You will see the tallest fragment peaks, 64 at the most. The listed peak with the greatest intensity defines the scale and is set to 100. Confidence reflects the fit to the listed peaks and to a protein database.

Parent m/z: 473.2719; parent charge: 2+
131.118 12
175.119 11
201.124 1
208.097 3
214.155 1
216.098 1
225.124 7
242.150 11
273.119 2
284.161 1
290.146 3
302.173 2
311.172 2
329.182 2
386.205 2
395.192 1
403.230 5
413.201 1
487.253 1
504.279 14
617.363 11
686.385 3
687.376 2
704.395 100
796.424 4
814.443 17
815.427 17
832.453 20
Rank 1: IQSLTLDR
Estimated confidence: very strong, 99%
Other contenders: n/a
Modified residues: none
Elemental formula: C40H72N12O14
Calculated monoisotopic mass: 944.5291 Da
Precursor mass error: +0.2 ppm
Observed mass: 944.529 Da
Residues whose order the peaks leave open: none
Assignments:
y6+: 704.395
y7+: 832.453
y7-H2O+: 814.443
y7-NH3+: 815.427
y4+: 504.279
y1+: 175.119
b2+: 242.150
y5+: 617.363
b2-NH3+: 225.124
y3+: 403.230
y2+: 290.146
y6-H2O+: 686.385
b3+: 329.182
b3-H2O+: 311.172
y3-NH3+: 386.205
y2-NH3+: 273.119
internal SLT: 302.173
internal QS: 216.098
a2+: 214.155
internal SLT-H2O: 284.161
y4-NH3+: 487.253
internal SL: 201.124

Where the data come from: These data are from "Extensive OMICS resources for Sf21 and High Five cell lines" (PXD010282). The study's record names Spodoptera frugiperda and Trichoplusia ni. Protein digestion was performed with trypsin. Processing: isotope clusters collapsed and converted to charge 1; other peaks left as measured.